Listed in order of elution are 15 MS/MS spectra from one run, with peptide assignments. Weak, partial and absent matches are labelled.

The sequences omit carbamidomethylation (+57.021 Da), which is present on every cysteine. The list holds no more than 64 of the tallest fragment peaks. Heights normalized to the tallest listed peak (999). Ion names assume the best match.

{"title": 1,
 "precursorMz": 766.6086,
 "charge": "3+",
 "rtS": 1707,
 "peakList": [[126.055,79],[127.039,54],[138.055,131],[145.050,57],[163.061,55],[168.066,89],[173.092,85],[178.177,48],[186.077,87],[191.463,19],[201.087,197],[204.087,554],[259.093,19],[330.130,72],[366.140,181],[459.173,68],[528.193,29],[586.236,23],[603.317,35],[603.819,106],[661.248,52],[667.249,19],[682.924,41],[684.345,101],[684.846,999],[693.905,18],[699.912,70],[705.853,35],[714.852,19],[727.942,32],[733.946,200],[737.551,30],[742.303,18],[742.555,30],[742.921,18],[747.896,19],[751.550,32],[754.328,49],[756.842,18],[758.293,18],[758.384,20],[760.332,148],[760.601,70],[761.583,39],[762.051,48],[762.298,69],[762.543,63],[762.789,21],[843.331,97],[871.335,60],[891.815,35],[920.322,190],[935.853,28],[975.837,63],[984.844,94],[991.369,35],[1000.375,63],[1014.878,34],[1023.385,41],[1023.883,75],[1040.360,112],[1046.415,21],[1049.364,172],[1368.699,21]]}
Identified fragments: 733.95 p-H3PO4^3, 201.09 b2, 920.32 y16^2, 1049.36 y18^2, 1040.36 y18-H2O^2, 984.84 y17^2, 173.09 a2, 330.13 b3, 760.60 p-H2O^3, 699.91 y18^3, 459.17 b4, 1000.38 y18-H3PO4^2, 975.84 y17-H2O^2, 871.34 y16-H3PO4^2, 891.82 y15^2, 935.85 y17-H3PO4^2
Leading candidate: AEEEGGSEEEGSDRS(ph)PQ(deam)ES(ph)K
Reliability: low, 45%

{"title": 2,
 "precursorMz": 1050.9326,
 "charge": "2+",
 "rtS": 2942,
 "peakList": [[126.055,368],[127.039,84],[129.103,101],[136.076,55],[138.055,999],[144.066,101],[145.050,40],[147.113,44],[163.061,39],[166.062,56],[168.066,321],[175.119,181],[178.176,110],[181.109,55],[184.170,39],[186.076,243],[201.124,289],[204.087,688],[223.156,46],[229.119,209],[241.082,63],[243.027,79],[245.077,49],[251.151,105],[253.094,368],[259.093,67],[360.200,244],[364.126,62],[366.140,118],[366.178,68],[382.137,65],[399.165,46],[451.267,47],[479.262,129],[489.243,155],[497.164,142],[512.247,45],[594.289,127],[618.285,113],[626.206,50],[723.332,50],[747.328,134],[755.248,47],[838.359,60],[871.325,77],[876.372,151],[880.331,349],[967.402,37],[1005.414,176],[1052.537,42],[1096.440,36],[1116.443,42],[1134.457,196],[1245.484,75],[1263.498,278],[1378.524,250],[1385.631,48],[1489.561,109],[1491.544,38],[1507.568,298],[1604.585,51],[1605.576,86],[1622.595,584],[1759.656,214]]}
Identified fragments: 1622.60 y13, 253.09 HD internal, 880.33 y14^2, 1507.57 y12, 201.12 a2, 1263.50 y10, 1378.52 y11, 360.20 y3, 1759.66 y14, 229.12 b2, 1134.46 y9, 175.12 y1, 1005.41 y8, 489.24 y4, 876.37 y7, 497.16 HDQ(deam)D internal, 747.33 y6, 479.26 b4, 594.29 b5, 618.29 y5, 1489.56 y12-H2O, 251.15 IH internal, 1605.58 y13-NH3, 871.33 b14^2, 1245.48 y10-H2O, 366.18 IHD internal, 259.09 EE internal, 382.14 HDQ(deam) internal, 241.08 EE-H2O internal, 838.36 b7, 1604.59 y13-H2O, 723.33 b6, 245.08 DQ(deam) internal, 451.27 a4, 223.16 IH-CO internal, 1116.44 y9-H2O, 967.40 b8, 1096.44 b9
Leading candidate: DLIHDQ(deam)DEEEEEEEGQR
Reliability: high, 99%

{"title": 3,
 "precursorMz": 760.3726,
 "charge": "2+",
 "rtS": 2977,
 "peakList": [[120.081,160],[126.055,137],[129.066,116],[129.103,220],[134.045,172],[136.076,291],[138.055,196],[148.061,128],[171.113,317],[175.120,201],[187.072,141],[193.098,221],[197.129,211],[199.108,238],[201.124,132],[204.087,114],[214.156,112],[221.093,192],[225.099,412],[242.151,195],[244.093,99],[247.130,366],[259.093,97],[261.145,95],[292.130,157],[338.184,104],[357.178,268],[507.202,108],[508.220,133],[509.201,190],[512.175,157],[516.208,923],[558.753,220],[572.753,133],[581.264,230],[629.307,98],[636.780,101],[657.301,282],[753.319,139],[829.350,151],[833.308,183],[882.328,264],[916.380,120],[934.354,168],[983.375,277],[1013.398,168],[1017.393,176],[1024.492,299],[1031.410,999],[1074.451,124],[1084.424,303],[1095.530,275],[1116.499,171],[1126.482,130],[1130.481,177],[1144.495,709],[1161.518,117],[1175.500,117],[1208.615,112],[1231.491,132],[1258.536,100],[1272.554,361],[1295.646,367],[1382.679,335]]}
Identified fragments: 225.10 b2, 1295.65 y11, 1382.68 y12, 1024.49 y8, 136.08 imm Y, 1095.53 y9, 175.12 y1, 1208.62 y10, 338.18 y2
Leading candidate: HSSLAGCQ(deam)IINYR
Reliability: fairly high, 90%

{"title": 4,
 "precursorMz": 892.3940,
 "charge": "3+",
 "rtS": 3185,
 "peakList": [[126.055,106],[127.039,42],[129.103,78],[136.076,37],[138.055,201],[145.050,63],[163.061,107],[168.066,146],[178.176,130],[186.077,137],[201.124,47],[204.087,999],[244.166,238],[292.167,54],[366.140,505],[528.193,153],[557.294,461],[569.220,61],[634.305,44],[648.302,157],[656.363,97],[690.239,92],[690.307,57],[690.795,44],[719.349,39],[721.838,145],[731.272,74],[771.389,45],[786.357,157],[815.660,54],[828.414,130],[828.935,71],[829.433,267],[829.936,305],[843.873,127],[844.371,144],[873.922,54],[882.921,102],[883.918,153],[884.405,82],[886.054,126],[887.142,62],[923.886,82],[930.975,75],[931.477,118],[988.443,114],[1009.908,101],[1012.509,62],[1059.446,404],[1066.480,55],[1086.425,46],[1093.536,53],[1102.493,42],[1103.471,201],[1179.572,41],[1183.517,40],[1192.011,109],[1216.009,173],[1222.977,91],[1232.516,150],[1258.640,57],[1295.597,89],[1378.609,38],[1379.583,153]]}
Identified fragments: 557.29 y5, 1059.45 b18^2, 244.17 y2, 1103.47 y10, 1216.01 b21^2, 786.36 b13^2, 648.30 b11^2, 1379.58 y12, 1232.52 y11, 721.84 b12^2, 844.37 b14^2 M+1, 828.41 y8, 843.87 b14^2, 886.05 p-H2O^3, 988.44 y9, 1192.01 y21^2, 1009.91 b17^2, 656.36 y6, 1295.60 b11, 923.89 b15^2, 129.10 y1-H2O, 292.17 b2, 771.39 y7, 136.08 imm Y
Leading candidate: YKDSAQKDDMIFEDCGN(deam)VPSEPK via the M+1 peak
Reliability: fairly high, 90%

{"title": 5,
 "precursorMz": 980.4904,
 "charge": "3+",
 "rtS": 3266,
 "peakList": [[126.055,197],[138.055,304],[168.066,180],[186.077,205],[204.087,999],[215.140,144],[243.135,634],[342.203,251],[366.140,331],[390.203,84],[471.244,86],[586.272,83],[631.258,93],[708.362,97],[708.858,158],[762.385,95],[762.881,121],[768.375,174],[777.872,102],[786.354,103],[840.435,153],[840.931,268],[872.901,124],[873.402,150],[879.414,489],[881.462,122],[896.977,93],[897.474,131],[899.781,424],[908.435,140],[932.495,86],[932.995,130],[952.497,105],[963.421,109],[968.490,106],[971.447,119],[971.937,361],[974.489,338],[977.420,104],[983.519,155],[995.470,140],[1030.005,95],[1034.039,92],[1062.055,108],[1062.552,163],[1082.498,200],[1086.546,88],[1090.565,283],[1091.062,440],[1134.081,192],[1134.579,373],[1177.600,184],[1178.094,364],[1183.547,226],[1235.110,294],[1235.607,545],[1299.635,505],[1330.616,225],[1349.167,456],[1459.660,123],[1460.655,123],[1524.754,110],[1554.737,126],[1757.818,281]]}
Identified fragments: 243.14 b2, 1235.61 y26^2, 1299.64 y27^2, 1349.17 y28^2, 1091.06 y23^2, 899.78 y28^3, 1134.58 y24^2, 1178.09 y25^2, 974.49 p-H2O^3, 840.93 y17^2, 342.20 b3, 768.38 y8, 1062.55 y22^2, 708.86 b14^2 M+1, 983.52 y20^2, 873.40 b9, 215.14 a2, 897.47 y18^2, 933.00 y19^2, 881.46 y9, 762.88 y16^2, 1524.75 y16, 952.50 y10, 708.36 b14^2, 1030.01 b21^2, 1034.04 y21^2, 1086.55 b22^2, 390.20 y4-H2O
Leading candidate: IEVQDSSGGTTALRPSASTQ(deam)ALSSSVSSSK
Reliability: fairly high, 90%

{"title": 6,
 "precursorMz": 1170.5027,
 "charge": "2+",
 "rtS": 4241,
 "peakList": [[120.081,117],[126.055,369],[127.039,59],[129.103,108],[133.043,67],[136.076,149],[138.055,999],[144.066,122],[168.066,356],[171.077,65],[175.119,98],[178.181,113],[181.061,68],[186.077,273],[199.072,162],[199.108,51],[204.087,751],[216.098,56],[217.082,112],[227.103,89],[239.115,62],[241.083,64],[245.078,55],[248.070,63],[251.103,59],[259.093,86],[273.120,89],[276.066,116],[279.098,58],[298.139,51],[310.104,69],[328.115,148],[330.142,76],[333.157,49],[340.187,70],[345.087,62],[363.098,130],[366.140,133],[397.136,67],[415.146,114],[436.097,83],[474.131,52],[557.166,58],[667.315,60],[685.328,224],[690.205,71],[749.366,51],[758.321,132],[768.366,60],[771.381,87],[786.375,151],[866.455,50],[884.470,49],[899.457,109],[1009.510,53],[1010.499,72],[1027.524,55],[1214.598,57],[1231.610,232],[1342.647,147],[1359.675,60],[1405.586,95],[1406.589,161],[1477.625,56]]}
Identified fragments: 1231.61 y13, 685.33 y8, 199.07 b2-H2O, 786.38 y9, 328.12 b3-H2O, 1342.65 y14-NH3, 363.10 SCD internal, 120.08 imm F, 415.15 b4-H2O, 217.08 b2, 899.46 y10, 273.12 y4-H2O, 436.10 CDC internal, 330.14 y5-H2O, 1010.50 y11-NH3, 690.21 b6-H2O, 133.04 imm C(cam), 345.09 SCD-H2O internal, 667.32 y8-H2O, 1359.68 y14, 768.37 y9-H2O, 216.10 y3-H2O, 1027.52 y11, 1009.51 y11-H2O, 333.16 QGF internal
Leading candidate: ESESCDCLQGFQLTHSLGGGTG
Reliability: fairly high, 90%

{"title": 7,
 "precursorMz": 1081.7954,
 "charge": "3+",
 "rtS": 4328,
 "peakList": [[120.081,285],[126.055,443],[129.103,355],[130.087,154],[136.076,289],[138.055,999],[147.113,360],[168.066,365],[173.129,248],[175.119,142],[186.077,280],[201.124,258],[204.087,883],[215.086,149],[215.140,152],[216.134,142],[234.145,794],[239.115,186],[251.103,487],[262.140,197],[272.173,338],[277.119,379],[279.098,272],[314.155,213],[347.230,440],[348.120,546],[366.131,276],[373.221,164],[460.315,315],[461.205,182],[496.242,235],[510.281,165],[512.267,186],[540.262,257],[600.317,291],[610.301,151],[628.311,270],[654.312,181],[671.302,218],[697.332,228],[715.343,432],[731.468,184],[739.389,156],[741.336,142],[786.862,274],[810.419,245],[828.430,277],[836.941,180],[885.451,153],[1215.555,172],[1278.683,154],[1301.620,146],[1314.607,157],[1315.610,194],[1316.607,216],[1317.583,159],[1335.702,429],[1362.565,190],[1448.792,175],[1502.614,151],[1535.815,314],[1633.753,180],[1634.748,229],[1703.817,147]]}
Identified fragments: 147.11 y1, 129.10 y1-H2O, 120.08 imm F, 540.26 b5, 496.24 y4, 671.30 b6, 314.16 b3-H2O, 262.14 y2, 1362.57 b11, 512.27 a5, 654.31 y6, 130.09 y1-NH3, 1502.61 y14, 215.09 b2-H2O
Leading candidate: MTVAHMWFDNQ(deam)IHEADTTEDQ(deam)SGTSFDK
Reliability: medium, 65%
Alternatives: MTVAHMWFDN(deam)QIHEADTTEDQ(deam)SGTSFDK - very low, 20%
The peaks do not settle the modification site.

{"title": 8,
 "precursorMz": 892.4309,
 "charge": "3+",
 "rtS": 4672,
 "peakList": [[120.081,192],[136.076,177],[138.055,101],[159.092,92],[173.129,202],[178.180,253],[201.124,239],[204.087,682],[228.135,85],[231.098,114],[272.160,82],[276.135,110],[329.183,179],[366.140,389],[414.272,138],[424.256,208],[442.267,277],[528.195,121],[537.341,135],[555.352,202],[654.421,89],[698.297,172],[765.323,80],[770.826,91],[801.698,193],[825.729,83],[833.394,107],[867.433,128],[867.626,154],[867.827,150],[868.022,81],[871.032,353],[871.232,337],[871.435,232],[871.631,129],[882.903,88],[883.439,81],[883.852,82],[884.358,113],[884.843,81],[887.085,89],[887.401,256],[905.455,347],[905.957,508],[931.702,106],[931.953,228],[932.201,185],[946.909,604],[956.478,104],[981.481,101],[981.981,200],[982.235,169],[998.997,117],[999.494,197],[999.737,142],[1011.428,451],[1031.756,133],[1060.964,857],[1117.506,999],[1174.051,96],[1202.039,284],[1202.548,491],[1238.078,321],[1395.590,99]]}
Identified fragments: 1117.51 y20^2, 1060.96 y19^2, 946.91 y17^2, 1011.43 y18^2, 1238.08 y23^2, 442.27 b5, 201.12 b2, 424.26 b5-H2O, 555.35 b6, 173.13 a2, 120.08 imm F, 329.18 b4, 414.27 a5, 537.34 b6-H2O, 1174.05 y21^2, 654.42 b7, 228.14 VAG internal, 272.16 b3
Leading candidate: TVAGIIVEPIQ(deam)SEGGDNHASDDFFR
Reliability: low, 50%
Alternatives: TVAGIIVEPIQSEGGDN(deam)HASDDFFR - very low, 25%
The peaks do not settle the modification site.

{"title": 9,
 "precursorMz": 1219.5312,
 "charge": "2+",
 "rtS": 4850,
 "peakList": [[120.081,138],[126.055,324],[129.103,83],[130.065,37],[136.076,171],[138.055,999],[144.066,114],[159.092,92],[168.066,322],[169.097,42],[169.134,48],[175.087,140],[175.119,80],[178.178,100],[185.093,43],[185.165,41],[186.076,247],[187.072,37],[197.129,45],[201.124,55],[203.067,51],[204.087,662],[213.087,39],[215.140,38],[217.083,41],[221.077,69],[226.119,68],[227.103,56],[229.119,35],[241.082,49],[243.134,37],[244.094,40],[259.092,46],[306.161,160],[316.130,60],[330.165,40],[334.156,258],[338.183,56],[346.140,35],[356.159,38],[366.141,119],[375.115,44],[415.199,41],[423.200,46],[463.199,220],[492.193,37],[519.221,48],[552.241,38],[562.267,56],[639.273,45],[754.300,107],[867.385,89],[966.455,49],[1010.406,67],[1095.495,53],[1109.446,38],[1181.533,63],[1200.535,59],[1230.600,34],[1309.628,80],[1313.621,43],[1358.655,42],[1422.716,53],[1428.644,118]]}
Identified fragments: 334.16 b2, 463.20 b3, 136.08 imm Y, 306.16 a2, 120.08 imm F, 1428.64 b12, 159.09 imm W, 221.08 y2, 1010.41 y10, 1200.54 b10, 562.27 b4, 203.07 y2-H2O, 519.22 PSGNY internal, 423.20 HGID internal, 375.12 y4-H2O, 1313.62 b11, 415.20 WEV internal, 356.16 PSGN internal, 492.19 y5
Leading candidate: FWEVISDEHGIDPSGNYVGDSD
Reliability: fairly high, 90%

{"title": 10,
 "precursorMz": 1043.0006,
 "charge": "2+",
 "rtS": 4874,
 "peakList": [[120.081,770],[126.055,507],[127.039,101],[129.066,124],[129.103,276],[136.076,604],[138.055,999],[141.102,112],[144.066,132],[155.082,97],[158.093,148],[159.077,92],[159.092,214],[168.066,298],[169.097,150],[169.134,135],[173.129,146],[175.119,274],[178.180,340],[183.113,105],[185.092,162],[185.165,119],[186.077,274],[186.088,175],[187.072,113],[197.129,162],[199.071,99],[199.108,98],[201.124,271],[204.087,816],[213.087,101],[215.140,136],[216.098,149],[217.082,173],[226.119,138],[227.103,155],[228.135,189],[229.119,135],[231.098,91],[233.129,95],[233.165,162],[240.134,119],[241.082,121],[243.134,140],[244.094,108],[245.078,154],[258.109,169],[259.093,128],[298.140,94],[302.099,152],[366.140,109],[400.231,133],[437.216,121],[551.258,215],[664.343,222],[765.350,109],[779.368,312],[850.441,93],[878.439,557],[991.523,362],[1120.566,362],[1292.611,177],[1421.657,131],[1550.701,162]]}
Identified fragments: 120.08 imm F, 878.44 b8, 991.52 b9, 1120.57 b10, 779.37 b7, 664.34 b6, 551.26 b5, 1421.66 y13, 437.22 b4, 244.09 EGG internal, 850.44 a8
Leading candidate: LGEHNIDVLEGGEQFIDAE
Reliability: fairly high, 85%

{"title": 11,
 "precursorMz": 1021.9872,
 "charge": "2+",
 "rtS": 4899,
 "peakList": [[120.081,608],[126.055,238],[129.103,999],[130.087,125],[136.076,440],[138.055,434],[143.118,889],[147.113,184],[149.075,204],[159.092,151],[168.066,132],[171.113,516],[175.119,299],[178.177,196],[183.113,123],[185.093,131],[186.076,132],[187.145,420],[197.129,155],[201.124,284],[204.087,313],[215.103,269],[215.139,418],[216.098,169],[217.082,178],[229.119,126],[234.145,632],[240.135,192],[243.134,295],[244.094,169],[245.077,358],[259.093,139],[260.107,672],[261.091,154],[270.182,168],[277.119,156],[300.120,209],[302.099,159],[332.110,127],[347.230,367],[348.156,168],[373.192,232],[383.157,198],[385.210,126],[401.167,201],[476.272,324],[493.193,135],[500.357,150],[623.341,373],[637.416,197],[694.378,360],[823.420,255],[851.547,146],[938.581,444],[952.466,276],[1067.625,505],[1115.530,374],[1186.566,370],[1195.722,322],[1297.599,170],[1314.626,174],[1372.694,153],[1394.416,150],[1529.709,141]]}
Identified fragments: 129.10 y1-H2O, 143.12 a2, 234.15 y2, 120.08 imm F, 171.11 b2, 136.08 imm Y, 1115.53 y9, 623.34 y5, 1186.57 y10, 347.23 y3, 694.38 y6, 476.27 y4, 952.47 y8, 823.42 y7, 147.11 y1, 1314.63 y11, 1297.60 y11-NH3, 270.18 b3, 348.16 EAF internal, 1529.71 y13, 493.19 AYQ(deam)E internal, 332.11 DQ(deam)S internal, 385.21 b4, 130.09 y1-NH3
Leading candidate: GIVDQ(deam)SQQAYQ(deam)EAFEISK
Reliability: fairly high, 85%
Alternatives: GIVDQSQQAYQ(deam)EAFEISK via the M+1 peak - very low, 5%
Either deamidation, or the instrument picked a heavier isotope.

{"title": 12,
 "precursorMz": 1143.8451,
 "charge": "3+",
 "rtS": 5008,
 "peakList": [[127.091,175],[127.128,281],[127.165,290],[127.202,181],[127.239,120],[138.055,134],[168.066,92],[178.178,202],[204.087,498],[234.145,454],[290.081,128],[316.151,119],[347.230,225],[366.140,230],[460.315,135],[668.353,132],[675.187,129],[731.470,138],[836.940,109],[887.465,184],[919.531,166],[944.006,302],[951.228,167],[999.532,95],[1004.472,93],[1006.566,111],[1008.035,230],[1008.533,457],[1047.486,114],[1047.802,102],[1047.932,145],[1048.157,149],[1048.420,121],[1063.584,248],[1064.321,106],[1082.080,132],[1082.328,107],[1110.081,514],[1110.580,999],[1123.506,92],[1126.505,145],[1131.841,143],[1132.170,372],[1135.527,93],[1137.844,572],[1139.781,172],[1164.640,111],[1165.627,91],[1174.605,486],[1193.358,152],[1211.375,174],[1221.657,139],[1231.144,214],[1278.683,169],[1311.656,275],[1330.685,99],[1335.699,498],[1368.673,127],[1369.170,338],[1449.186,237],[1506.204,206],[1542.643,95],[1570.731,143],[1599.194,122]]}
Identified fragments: 1110.58 y23^2 M+1, 1137.84 p-H2O^3, 1110.08 y23^2, 1335.70 y15, 1174.61 y24^2, 1008.53 y21^2 M+1, 234.15 y2, 1369.17 y27^2 M+1, 944.01 y20^2, 1063.58 y11, 1008.04 y21^2, 347.23 y3, 1231.14 y25^2, 1506.20 y29^2, 887.47 y19^2, 1211.38 b9, 1278.68 y14, 951.23 b7-H2O, 919.53 y9, 1193.36 b9-H2O, 1570.73 y30^2, 1221.66 y13, 731.47 y7, 460.32 y4, 668.35 y15^2, 290.08 b2, 1368.67 y27^2, 1047.49 y30^3, 1164.64 y12, 1006.57 y10, 836.94 y18^2, 1082.33 b8, 1064.32 b8-H2O, 999.53 y21-NH3^2, 1004.47 y29^3
Leading candidate: ECEN(deam)CDCLQ(deam)GFQLTHSLGGGTGSGMGTLLISK
Reliability: medium, 80%
Alternatives: ECEN(deam)CDCLQGFQ(deam)LTHSLGGGTGSGMGTLLISK - very low, 10%
The peaks do not settle the modification site.

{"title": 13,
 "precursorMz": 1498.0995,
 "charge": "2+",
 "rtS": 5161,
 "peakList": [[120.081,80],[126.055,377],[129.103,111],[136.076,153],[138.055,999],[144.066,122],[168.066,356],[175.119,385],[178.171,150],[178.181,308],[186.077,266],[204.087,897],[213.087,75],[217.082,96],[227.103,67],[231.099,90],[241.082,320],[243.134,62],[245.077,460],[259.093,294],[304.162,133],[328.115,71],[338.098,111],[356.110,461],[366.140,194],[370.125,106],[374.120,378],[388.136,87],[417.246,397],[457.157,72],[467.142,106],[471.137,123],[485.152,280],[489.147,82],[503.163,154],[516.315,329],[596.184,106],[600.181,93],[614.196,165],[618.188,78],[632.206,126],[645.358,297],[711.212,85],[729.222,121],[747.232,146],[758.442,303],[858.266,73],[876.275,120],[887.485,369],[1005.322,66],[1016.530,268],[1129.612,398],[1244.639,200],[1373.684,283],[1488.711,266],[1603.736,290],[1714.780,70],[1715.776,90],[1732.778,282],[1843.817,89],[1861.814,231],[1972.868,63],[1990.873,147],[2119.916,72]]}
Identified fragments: 356.11 b3-H2O, 245.08 ED internal, 1129.61 y9, 417.25 y3, 175.12 y1, 374.12 b3, 887.49 y7, 516.32 y4, 241.08 b2-H2O, 758.44 y6, 645.36 y5, 259.09 b2, 1603.74 y13, 1373.68 y11, 1732.78 y14, 485.15 b4-H2O, 1016.53 y8, 1488.71 y12, 1861.81 y15, 1244.64 y10, 614.20 b5-H2O, 503.16 b4, 1990.87 y16, 747.23 b6, 304.16 y2, 632.21 b5, 729.22 b6-H2O, 876.28 b7, 370.13 EEE-H2O internal, 217.08 ED-CO internal, 1715.78 y14-H2O M+1, 231.10 a2, 1843.82 y15-H2O, 388.14 EEE internal, 489.15 DEED internal, 858.27 b7-H2O, 2119.92 y17, 1714.78 y14-H2O, 1005.32 b8, 1972.87 y16-H2O, 243.13 LE internal
Leading candidate: EEDEEDEEEEEDDEDLEELEVLER
Reliability: high, 99%

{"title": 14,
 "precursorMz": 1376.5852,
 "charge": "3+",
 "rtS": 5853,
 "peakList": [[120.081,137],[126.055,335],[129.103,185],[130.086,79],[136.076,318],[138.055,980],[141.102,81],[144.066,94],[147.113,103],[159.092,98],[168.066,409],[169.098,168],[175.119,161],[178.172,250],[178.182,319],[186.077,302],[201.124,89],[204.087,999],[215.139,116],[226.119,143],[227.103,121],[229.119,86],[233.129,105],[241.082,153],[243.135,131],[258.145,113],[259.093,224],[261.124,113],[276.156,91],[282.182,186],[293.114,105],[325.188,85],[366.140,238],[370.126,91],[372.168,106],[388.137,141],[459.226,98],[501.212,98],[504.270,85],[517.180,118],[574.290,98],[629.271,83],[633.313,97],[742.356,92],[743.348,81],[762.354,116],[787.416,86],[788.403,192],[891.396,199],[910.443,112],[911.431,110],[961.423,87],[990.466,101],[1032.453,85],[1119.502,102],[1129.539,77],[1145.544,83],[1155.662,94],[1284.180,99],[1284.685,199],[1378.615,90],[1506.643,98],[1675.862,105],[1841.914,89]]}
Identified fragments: 136.08 imm Y, 891.40 y7, 129.10 y1-H2O, 762.35 y6, 258.15 y2-H2O, 147.11 y1, 1119.50 y9, 990.47 y8, 1506.64 y12, 633.31 y5, 276.16 y2, 1032.45 b10, 504.27 y4, 1145.54 b11, 130.09 y1-NH3
Leading candidate: GMQAMDGEVLLPALYEEEEEEEEEEEEVEEEQ(deam)VEK
Reliability: fairly high, 85%

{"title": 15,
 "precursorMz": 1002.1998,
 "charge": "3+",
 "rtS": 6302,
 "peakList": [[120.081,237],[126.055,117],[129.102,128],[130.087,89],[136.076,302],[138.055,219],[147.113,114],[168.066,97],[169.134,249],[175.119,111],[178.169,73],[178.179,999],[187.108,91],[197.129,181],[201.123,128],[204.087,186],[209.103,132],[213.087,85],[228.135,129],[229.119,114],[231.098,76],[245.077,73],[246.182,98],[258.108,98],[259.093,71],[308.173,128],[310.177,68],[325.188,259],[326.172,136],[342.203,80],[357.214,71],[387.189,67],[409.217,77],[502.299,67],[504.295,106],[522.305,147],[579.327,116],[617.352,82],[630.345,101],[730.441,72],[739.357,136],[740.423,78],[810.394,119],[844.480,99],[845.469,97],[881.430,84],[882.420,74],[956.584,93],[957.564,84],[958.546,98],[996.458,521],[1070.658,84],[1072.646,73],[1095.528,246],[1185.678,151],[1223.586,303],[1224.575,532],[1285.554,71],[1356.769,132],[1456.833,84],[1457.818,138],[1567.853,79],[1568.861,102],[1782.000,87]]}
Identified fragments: 996.46 b10, 1223.59 b12, 325.19 VQP internal, 1095.53 b11, 522.31 b5, 1457.82 y13, 739.36 b7, 1356.77 y12, 209.10 b2, 308.17 b3, 129.10 y1-H2O, 810.39 b8, 579.33 b6, 147.11 y1, 504.30 b5-H2O, 1568.86 y14-H2O M+1, 246.18 y2, 958.55 y8, 258.11 AAD internal, 845.47 y7, 130.09 y1-NH3, 1782.00 y16, 881.43 b9, 617.35 y5, 342.20 LDL internal, 1567.85 y14-H2O, 409.22 b4, 730.44 y6, 357.21 y3-H2O, 387.19 TGLD internal
Leading candidate: AHVTLGCAADVQPVQTGLDLLDILQ(deam)Q(deam)VK
Reliability: fairly high, 85%

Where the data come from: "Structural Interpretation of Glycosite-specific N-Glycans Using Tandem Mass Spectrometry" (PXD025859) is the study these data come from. Sample conditions: organism: Mus musculus; material: brain; treatment: sialidase. The digesting enzyme was trypsin. Instrument: Orbitrap Fusion Lumos (fragmentation by HCD).